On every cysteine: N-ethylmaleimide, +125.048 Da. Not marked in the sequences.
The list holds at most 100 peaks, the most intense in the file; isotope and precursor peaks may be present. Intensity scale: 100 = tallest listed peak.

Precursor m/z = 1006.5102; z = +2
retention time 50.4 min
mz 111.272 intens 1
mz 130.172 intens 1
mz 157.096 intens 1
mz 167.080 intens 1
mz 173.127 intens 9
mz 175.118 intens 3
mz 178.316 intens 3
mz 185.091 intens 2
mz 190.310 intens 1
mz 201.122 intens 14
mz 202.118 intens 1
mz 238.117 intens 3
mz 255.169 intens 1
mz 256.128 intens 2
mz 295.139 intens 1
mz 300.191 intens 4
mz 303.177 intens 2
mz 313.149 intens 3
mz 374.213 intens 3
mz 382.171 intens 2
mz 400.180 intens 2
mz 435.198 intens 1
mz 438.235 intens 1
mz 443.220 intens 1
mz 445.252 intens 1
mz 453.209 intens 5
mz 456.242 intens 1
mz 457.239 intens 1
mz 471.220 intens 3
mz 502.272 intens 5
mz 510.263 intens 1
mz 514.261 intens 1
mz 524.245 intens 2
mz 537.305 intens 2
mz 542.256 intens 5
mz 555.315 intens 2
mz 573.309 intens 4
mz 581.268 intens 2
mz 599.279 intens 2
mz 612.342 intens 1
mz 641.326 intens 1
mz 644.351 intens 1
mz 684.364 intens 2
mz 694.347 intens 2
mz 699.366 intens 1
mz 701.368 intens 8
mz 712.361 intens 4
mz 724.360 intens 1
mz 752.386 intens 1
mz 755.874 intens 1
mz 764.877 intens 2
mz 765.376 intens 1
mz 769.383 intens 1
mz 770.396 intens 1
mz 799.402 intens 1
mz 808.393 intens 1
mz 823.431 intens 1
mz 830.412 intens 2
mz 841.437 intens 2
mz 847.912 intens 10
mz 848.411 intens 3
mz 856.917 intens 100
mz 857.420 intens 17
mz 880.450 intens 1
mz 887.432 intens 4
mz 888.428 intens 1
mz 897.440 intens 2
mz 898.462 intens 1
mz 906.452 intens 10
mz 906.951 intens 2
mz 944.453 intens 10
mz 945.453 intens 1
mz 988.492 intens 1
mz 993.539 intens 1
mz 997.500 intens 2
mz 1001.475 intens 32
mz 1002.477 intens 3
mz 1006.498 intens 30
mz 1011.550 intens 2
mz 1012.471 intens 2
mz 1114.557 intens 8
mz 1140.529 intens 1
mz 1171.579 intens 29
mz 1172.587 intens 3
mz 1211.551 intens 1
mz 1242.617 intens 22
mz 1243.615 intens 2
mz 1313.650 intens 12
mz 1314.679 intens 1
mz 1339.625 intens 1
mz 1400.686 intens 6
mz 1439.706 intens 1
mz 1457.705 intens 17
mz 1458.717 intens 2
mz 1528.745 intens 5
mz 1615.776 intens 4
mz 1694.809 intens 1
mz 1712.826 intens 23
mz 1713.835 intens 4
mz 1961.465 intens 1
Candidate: SLVPSAGSAAGLGGGEGAAGAAQR, 99%
PTMs: none | Chemical formula: C82H138N28O31 | Monoisotopic mass: 2011.0083 Da | Share of listed intensity explained: 84% | Backbone bonds with an ion: 22 of 23 | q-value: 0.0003 | Protein: BY PROTMAP: gi|342319977|gb|EGU11922.1| putative Telomere maintenance protein [Rhodotorula glutinis ATCC 204091] (FGENESH: predicted gene_9.99, A0A0K3CJQ7) | Organism: Rhodotorula toruloides
Annotated peaks:
  175.12 y_1+ +R
  303.18 y_2+ +Q
  374.21 y_3+ +A
  445.25 y_4+ +A
  502.27 y_5+ +G
  573.31 y_6+ +A
  644.35 y_7+ +A
  701.37 y_8+ +G
  830.41 y_9+ +E
  887.43 y_10+ +G
  944.45 y_11+ +G
  1001.48 y_12+ +G
  1114.56 y_13+ +L
  1171.58 y_14+ +G
  1242.62 y_15+ +A
  1313.65 y_16+ +A
  1400.69 y_17+ +S
  1457.71 y_18+ +G
  1528.75 y_19+ +A
  764.88 y_19++
  1615.78 y_20+ +S
  808.39 y_20++
  1712.83 y_21+ +P
  856.92 y_21++
  906.45 y_22++ +V
  201.12 b_2+ +SL
  300.19 b_3+ +V
  555.32 b_6+ +PSA
  699.37 b_8+ +GS
  841.44 b_10+ +AA
  898.46 b_11+ +G
  1011.55 b_12+ +L
  1439.71 b_18+
  755.87 y_19-H2O++
  1694.81 y_21-H2O+
  847.91 y_21-H2O++
  897.44 y_22-H2O++
  537.31 b_6-H2O+
  752.39 b_9-H2O+
  823.43 b_10-H2O+
  880.45 b_11-H2O+
  993.54 b_12-H2O+
  173.13 a_2+
  997.50 parent-H2O++
  157.10 internal PS-CO
  167.08 internal PS-H2O
  185.09 internal PS
  238.12 internal PSA-H2O
  256.13 internal PSA
  313.15 internal PSAG
  400.18 internal PSAGS
  471.22 internal PSAGSA
  765.38 y_19++ 13C
  848.41 y_21-H2O++ 13C
  857.42 y_21++ 13C
  888.43 y_10+ 13C
  906.95 y_22++ 13C
  945.45 y_11+ 13C
  1002.48 y_12+ 13C
  1172.59 y_14+ 13C
  1243.62 y_15+ 13C
  1458.72 y_18+ 13C
  1713.84 y_21+ 13C

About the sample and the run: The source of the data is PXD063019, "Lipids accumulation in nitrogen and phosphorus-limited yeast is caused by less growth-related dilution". The study covers Yarrowia lipolytica and Rhodotorula toruloides. Sample conditions: strain: IFO0880; material: cells; method: label-free data-dependent acquisition, Orbitrap Fusion Lumos. Protease used: trypsin. Fragmentation | HCD.